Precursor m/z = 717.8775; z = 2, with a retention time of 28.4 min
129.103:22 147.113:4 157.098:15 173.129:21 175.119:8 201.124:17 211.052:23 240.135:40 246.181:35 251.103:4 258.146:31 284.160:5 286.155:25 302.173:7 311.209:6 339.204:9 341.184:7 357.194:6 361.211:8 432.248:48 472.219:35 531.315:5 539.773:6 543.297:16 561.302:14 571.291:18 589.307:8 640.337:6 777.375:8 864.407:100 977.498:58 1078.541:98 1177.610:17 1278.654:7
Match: GVTVTISTDEKER [99%]
Share of listed intensity explained: 72% | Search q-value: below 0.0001 | Organism: Brucella abortus
Peak annotations:
175.119 → y1
561.302 → y4
777.375 → y6
864.407 → y7
977.498 → y8
1078.541 → y9
539.773 → y9++
1177.610 → y10
589.307 → y10++
1278.654 → y11
157.098 → b2
258.146 → b3
286.155 → y2-H2O
543.297 → y4-H2O
240.135 → b3-H2O
339.204 → b4-H2O
129.103 → a2
173.129 → internal VT-CO
201.124 → internal VT
284.160 → internal TVT-H2O
302.173 → internal TVT

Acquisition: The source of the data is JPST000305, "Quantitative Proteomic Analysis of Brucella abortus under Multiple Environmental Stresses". The sample under study is from Brucella abortus. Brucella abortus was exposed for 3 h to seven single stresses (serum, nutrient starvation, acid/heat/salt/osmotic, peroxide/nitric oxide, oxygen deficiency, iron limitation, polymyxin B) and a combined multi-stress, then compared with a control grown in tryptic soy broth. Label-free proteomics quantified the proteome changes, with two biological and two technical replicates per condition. The sample: strain: 104-M; material: cells. Proteolysis was carried out with trypsin. What were the spectra measured on? Q Exactive.